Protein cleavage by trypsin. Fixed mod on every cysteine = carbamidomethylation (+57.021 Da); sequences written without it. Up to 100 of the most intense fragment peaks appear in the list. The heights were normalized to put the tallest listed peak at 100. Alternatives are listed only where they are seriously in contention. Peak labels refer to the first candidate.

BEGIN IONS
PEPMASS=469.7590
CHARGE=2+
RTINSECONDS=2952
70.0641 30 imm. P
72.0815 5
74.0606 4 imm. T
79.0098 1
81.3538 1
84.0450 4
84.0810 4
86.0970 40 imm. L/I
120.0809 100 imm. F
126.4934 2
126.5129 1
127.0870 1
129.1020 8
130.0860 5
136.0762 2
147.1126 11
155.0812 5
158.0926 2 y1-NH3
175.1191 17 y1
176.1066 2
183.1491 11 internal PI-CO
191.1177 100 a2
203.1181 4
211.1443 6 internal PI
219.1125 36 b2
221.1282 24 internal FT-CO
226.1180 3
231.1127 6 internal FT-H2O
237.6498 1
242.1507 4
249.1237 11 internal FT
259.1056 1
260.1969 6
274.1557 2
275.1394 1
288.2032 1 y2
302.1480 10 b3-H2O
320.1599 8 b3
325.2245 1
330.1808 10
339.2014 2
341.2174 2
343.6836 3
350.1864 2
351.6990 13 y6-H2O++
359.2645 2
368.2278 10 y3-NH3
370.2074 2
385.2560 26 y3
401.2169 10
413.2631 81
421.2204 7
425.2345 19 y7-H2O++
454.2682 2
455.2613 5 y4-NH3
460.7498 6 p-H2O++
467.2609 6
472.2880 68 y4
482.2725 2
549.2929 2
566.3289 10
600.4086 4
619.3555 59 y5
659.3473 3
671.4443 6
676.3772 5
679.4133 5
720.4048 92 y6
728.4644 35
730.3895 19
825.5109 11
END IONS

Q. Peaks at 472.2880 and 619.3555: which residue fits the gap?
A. That is a gap of 147.0675, so it matches phenylalanine (F) (residue mass 147.0684).

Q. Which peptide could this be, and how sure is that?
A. AFTFSPIR
Chance of being right: 99%